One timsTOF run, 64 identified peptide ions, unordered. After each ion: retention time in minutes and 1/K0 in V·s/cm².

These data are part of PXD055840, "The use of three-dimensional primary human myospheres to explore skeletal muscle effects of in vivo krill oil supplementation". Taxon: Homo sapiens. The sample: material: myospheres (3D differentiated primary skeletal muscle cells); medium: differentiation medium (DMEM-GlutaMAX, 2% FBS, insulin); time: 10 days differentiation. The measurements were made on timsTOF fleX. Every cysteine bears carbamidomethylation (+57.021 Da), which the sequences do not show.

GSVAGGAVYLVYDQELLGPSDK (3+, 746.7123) RT 36.4 min; 1/K0 = 0.935
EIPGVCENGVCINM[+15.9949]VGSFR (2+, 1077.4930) RT 31.0 min; 1/K0 = 1.173
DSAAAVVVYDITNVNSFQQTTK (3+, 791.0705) RT 38.7 min; 1/K0 = 0.979
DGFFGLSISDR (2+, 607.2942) RT 36.5 min; 1/K0 = 0.886
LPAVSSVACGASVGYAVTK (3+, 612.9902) RT 27.8 min; 1/K0 = 0.884
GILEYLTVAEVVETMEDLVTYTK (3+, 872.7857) RT 42.2 min; 1/K0 = 1.073
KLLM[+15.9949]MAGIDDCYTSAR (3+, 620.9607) RT 24.6 min; 1/K0 = 0.859
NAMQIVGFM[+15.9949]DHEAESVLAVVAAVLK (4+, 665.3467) RT 42.2 min; 1/K0 = 0.918
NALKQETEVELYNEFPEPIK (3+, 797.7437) RT 31.3 min; 1/K0 = 0.991
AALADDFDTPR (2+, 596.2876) RT 21.8 min; 1/K0 = 0.910
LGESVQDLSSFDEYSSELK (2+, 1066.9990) RT 33.4 min; 1/K0 = 1.170
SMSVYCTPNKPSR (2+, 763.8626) RT 11.8 min; 1/K0 = 0.986
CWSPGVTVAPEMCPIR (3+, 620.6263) RT 31.7 min; 1/K0 = 0.923
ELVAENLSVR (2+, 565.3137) RT 22.3 min; 1/K0 = 0.857
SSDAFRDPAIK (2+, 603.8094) RT 14.0 min; 1/K0 = 0.877
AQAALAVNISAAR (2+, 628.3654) RT 23.1 min; 1/K0 = 0.941
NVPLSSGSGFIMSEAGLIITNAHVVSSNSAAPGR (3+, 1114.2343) RT 41.6 min; 1/K0 = 1.066
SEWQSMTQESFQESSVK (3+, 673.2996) RT 26.7 min; 1/K0 = 0.880
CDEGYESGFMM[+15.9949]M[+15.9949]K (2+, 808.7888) RT 20.7 min; 1/K0 = 0.992
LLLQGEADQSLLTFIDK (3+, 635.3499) RT 41.4 min; 1/K0 = 0.884
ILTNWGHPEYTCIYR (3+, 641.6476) RT 27.4 min; 1/K0 = 0.885
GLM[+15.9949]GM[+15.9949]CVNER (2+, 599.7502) RT 9.1 min; 1/K0 = 0.859
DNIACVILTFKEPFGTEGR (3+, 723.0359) RT 39.2 min; 1/K0 = 0.868
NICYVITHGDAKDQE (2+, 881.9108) RT 19.2 min; 1/K0 = 1.095
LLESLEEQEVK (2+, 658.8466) RT 23.2 min; 1/K0 = 0.939
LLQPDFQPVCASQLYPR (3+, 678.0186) RT 33.6 min; 1/K0 = 0.908
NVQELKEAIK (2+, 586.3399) RT 14.7 min; 1/K0 = 0.903
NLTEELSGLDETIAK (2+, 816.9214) RT 34.1 min; 1/K0 = 1.040
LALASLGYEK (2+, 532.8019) RT 26.3 min; 1/K0 = 0.862
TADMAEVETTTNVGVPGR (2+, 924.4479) RT 23.2 min; 1/K0 = 1.084
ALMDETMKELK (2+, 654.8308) RT 23.4 min; 1/K0 = 0.961
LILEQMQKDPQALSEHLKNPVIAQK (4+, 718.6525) RT 28.0 min; 1/K0 = 0.886
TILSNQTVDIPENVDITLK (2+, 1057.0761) RT 34.5 min; 1/K0 = 1.194
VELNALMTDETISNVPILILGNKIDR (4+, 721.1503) RT 42.0 min; 1/K0 = 0.955
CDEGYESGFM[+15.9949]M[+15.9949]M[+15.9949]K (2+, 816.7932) RT 15.2 min; 1/K0 = 0.988
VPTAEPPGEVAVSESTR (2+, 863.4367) RT 19.6 min; 1/K0 = 1.034
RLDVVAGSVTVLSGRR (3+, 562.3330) RT 23.8 min; 1/K0 = 0.896
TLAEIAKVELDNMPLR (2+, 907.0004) RT 35.2 min; 1/K0 = 1.147
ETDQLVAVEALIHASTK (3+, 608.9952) RT 37.2 min; 1/K0 = 0.867
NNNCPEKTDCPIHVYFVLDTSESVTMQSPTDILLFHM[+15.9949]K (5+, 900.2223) RT 38.3 min; 1/K0 = 1.032
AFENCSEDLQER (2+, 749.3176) RT 15.2 min; 1/K0 = 0.966
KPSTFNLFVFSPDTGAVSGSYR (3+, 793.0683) RT 35.7 min; 1/K0 = 0.920
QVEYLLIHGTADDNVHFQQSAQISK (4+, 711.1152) RT 27.0 min; 1/K0 = 0.905
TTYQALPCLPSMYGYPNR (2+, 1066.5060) RT 33.8 min; 1/K0 = 1.182
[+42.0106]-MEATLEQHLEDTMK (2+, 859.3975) RT 35.9 min; 1/K0 = 1.106
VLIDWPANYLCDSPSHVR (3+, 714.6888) RT 34.1 min; 1/K0 = 0.918
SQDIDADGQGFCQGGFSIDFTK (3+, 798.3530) RT 33.8 min; 1/K0 = 0.909
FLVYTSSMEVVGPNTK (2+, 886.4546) RT 31.2 min; 1/K0 = 1.072
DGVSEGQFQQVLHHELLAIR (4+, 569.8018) RT 35.4 min; 1/K0 = 0.858
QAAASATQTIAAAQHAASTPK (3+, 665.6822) RT 19.3 min; 1/K0 = 0.935
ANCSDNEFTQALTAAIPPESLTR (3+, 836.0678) RT 37.2 min; 1/K0 = 1.031
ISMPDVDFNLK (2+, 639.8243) RT 33.5 min; 1/K0 = 0.902
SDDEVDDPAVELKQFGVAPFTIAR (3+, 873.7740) RT 38.2 min; 1/K0 = 0.941
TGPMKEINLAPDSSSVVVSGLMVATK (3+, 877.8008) RT 34.8 min; 1/K0 = 0.976
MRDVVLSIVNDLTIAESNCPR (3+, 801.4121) RT 41.2 min; 1/K0 = 0.902
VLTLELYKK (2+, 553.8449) RT 23.5 min; 1/K0 = 0.879
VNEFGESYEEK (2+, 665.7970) RT 15.9 min; 1/K0 = 0.910
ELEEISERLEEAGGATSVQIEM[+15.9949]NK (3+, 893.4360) RT 30.7 min; 1/K0 = 1.100
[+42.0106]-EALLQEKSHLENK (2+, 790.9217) RT 22.6 min; 1/K0 = 1.038
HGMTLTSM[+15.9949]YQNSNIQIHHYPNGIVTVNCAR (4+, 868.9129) RT 25.4 min; 1/K0 = 0.973
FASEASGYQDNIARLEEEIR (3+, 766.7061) RT 32.7 min; 1/K0 = 0.904
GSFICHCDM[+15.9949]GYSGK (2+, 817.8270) RT 12.8 min; 1/K0 = 1.013
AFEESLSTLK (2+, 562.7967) RT 23.7 min; 1/K0 = 0.878
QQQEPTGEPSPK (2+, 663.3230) RT 7.2 min; 1/K0 = 0.902